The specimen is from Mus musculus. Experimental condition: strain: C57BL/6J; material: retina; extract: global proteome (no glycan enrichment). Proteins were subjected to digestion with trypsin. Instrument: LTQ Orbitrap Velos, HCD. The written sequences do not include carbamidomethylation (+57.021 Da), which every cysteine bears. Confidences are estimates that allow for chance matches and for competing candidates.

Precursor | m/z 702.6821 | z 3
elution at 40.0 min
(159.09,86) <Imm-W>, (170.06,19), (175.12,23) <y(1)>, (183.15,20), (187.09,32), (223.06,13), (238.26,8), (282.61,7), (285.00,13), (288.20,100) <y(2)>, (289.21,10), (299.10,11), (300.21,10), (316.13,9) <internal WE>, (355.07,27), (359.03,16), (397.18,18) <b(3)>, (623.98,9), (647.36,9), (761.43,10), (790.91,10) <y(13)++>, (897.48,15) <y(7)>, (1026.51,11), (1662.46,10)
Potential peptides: {"[Gln->pyro-Glu]-QVWEPLQDTEHLIMDLR": "90%"}
Modified residues: cyclisation to pyroglutamate on the N-terminus
Backbone bonds with an ion: 5 of 16
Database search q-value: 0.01
Protein match: Retinol-binding protein 3 (Rbp3, P49194)
Species: Mus musculus
Neutral mass: 2105.024 Da